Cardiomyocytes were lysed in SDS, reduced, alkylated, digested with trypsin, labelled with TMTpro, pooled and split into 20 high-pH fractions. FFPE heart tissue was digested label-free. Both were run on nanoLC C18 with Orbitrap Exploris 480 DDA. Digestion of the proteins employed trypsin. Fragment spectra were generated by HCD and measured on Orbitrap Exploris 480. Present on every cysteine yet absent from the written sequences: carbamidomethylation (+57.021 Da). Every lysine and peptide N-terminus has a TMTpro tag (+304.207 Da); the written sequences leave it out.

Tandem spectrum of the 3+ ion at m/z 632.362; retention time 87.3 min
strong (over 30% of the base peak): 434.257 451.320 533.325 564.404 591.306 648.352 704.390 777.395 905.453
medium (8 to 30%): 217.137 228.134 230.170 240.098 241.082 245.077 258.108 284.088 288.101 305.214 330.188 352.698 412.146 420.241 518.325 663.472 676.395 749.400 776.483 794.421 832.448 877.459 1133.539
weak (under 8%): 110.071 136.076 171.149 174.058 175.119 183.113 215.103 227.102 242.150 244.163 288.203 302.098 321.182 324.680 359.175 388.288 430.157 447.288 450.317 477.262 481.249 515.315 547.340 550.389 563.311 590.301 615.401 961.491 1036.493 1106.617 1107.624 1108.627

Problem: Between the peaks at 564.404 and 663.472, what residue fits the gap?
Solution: A residue mass of 99.068, that of valine (V), matches the observed gap of 99.068.

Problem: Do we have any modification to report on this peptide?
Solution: No, there is none to report.

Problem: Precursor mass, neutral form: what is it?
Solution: The calculation (m/z − 1.00728) × 3 returns 1894.064 Da.

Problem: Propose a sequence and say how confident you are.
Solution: DGNIQEGDVVLK
Estimated probability: 99%

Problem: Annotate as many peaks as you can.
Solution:
- 591.306: b3
- 451.320: y1
- 564.404: y2
- 704.390: b4
- 663.472: y3
- 832.448: b5
- 1133.539: b8
- 676.395: a4
- 305.214: cleaved tag
- 420.241: b1
- 284.088: int(EGD-H2O)
- 302.098: int(EGD)
- 477.262: b2
- 430.157: int(QEGD)
- 563.311: a3
- 961.491: b6

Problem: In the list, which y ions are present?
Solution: y1, y2 and y3.

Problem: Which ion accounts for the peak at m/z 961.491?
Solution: Ion: b6. m/z: 961.491. Corresponds to the first 6 residues (DGNIQE), charge 1+.

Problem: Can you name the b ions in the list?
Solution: b1, b2, b3, b4, b5, b6 and b8.